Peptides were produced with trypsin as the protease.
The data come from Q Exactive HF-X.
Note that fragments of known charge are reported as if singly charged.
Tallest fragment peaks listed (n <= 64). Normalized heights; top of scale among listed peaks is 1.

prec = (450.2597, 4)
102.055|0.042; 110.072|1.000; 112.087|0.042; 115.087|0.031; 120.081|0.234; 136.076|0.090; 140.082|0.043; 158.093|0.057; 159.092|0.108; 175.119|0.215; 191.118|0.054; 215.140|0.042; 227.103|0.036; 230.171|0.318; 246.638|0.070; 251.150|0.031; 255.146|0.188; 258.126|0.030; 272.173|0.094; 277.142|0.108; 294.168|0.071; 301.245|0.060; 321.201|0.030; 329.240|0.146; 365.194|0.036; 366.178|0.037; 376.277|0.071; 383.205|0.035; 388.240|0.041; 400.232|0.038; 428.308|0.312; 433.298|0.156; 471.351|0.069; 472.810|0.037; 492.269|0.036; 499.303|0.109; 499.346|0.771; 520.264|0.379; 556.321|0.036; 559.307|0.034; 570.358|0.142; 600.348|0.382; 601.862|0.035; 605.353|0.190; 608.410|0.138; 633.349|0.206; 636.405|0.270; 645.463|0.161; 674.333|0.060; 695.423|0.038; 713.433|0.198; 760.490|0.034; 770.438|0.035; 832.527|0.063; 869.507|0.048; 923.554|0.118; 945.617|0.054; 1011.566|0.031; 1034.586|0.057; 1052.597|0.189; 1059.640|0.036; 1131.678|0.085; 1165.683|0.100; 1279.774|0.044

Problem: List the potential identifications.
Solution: HRPELIEYDK(tmt)LR (99%)

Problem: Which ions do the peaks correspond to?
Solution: y_1 at 175.119, y_3 at 645.463, y_4 at 760.490, y_5 at 923.554, y_6 at 1052.597, y_7 at 1165.683, b_2 at 294.168, b_4 at 520.264, b_5 at 633.349, y_1-NH3 at 158.093, y_6-H2O at 1034.586, b_2-NH3 at 277.142, a_4 at 492.269, a_5 at 605.353, internal RPE-H2O at 365.194, internal RPE at 383.205, imm(E) at 102.055, imm(H) at 110.072, imm(R-NH3) at 112.087, imm(Y) at 136.076, cleaved tag at 230.171

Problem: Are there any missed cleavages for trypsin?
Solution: 1, namely after K10.

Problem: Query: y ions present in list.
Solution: y1, y3, y4, y5, y6 and y7.